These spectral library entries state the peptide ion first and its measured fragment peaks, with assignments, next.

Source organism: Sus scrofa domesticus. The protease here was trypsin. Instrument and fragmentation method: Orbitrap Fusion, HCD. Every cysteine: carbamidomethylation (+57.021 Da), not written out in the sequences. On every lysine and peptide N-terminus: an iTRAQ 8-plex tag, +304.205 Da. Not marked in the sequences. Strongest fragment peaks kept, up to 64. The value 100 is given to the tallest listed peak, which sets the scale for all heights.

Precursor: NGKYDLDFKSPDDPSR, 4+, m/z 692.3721
110.072|3
136.076|4 imm Y
141.093|6
143.103|9
145.100|7
147.110|7
157.097|2 SP-CO internal
159.104|5
163.111|6
175.119|16 y1+
185.093|3 SP internal
188.111|2
201.177|28
203.184|21
205.191|3
219.188|16
221.194|12
223.201|3
295.155|4
305.207|7
311.183|2
328.114|3 PDD internal
341.194|6 y3-H2O+
342.176|6 y3-NH3+
359.204|100 y3+
368.689|5
404.225|3
418.224|3
419.250|8 b1+
435.242|4
451.315|5
454.788|5 b3++
474.231|11 y4+
476.275|3 b2+
491.781|2
493.300|2
536.321|2 b4++
593.833|15 b5++
650.379|2 b6++
676.858|7 y9++
686.311|9 y6+
694.391|2 b10+++
699.381|2 b7-NH3++
707.392|2
707.889|13 b7++
773.338|8 y7+
781.431|5 b8++
781.921|2 y11-H2O++
790.914|3 y11++
803.430|7 b13+++
821.427|6
845.467|3
869.458|2
880.505|2
882.461|4
994.511|4
995.521|5
1044.551|2
1048.502|2
1052.539|5
1080.045|3
1080.562|2
1110.562|4
1122.567|3
Confidence: 0.99

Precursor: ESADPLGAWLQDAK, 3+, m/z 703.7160
130.065|11
131.118|3
132.081|7
139.087|3
141.094|5
143.102|6
145.098|2
145.112|3
147.110|6
149.117|3
159.092|96 imm W
170.060|2
183.150|5 PL-CO internal
187.087|7
201.180|10
203.184|12
205.191|7
211.145|3 PL internal
219.191|9
221.194|11
223.201|5
242.150|3 LQ internal
244.093|3 QD internal
255.150|4
258.124|4 AW internal
268.166|7 PLG internal
272.176|8
300.173|3
305.208|7
315.145|3 GAW internal
339.203|2 PLGA internal
354.177|2
357.177|3 LQD internal
374.217|6 y4-H2O++
402.703|20
434.251|18 b1+
451.314|23 y1+
459.245|4
487.757|12
503.272|2 b2-H2O+
521.280|7 b2+
522.352|28 y2+
523.274|2
564.324|2 a3+
574.313|4 b3-H2O+
592.321|10 b3+
616.316|3
637.379|23 y3+
689.336|9 b4-H2O+
706.346|5
707.347|100 b4+
747.425|5 y4-H2O+
748.411|14 y4-NH3+
765.437|17 y4+
804.399|10 b5+
878.523|9 y5+
889.490|4 a6+
917.484|9 b6+
974.505|20 b7+
1017.548|9 a8+
1044.548|2
1045.543|40 b8+
1064.601|2 y6+
1231.614|3 b9+
Confidence: 0.99